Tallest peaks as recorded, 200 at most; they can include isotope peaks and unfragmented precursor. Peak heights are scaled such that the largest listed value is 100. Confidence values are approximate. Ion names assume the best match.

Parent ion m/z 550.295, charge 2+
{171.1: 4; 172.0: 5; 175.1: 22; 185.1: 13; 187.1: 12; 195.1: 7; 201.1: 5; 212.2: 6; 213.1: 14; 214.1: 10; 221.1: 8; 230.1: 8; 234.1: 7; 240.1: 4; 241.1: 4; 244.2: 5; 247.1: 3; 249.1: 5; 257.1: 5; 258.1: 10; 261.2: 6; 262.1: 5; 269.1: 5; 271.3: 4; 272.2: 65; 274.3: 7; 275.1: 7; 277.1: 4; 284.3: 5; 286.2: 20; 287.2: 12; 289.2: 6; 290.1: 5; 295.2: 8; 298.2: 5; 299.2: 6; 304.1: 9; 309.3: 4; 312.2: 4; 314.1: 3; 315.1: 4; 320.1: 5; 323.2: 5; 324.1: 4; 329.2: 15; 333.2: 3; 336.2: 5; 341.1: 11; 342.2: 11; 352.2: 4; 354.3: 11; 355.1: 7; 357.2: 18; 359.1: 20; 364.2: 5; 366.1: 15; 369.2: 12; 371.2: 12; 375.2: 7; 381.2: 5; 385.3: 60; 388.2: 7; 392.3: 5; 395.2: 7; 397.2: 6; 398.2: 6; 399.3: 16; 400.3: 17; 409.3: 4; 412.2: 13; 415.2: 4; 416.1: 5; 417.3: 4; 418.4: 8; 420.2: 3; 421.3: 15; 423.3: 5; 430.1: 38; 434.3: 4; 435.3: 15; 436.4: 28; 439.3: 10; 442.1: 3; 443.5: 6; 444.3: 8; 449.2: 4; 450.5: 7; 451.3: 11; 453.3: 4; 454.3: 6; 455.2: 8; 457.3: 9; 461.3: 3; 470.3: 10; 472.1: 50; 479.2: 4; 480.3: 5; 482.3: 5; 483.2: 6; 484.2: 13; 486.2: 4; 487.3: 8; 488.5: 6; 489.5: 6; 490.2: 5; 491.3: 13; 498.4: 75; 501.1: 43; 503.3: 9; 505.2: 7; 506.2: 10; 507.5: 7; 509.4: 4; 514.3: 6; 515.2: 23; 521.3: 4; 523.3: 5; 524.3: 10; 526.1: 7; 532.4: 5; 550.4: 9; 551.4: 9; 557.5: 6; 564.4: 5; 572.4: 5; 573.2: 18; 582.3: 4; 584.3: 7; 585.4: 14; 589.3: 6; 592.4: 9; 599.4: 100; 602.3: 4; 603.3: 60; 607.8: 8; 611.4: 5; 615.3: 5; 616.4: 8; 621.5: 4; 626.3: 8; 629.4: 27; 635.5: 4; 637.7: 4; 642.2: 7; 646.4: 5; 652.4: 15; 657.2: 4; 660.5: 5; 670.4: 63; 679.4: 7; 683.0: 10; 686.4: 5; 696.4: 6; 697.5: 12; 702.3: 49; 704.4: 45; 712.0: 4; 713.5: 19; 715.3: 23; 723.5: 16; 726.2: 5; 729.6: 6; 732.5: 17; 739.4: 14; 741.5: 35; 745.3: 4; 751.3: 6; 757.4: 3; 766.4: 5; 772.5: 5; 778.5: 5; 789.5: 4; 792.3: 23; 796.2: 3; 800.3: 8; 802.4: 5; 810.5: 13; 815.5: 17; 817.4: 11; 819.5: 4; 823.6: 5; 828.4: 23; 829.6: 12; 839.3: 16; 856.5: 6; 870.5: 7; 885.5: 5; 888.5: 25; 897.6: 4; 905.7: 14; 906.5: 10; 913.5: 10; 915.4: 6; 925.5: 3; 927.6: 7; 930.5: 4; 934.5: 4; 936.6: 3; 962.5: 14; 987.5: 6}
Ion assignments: 175.1 is y1+ +R, 272.2 is y2+ +P, 385.3 is y3+ +L, 498.4 is y4+ +L, 599.4 is y5+ +T, 670.4 is y6+ +A, 741.5 is y7+ +A, 371.2 is y7++, 856.5 is y8+ +D, 913.5 is y9+ +G, 457.3 is y9++, 187.1 is b2+ +AD, 244.2 is b3+ +G, 359.1 is b4+ +D, 430.1 is b5+ +A, 501.1 is b6+ +A, 602.3 is b7+ +T, 715.3 is b8+ +L, 828.4 is b9+ +L, 925.5 is b10+ +P, 652.4 is y6-H2O+, 723.5 is y7-H2O+, 341.1 is b4-H2O+, 412.2 is b5-H2O+, 584.3 is b7-H2O+
Sequences that fit: {"ADGDAATLLPR": "99%"}
Modified residues: none | Molecular formula: C46H78N14O17 | Calculated monoisotopic mass: 1098.5669 Da | Bonds covered: 9 of 10

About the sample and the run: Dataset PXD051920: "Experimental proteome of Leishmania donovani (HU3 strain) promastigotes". Sample source (organism): Leishmania donovani. The sample: strain: HU3; material: promastigote cells; time: mid-logarithmic growth phase; medium: RPMI with 10% fetal bovine serum and hemin. Digestion enzyme: trypsin. Instrument used: LTQ Orbitrap Velos. Expect fragment mass errors of up to 0.5 m/z.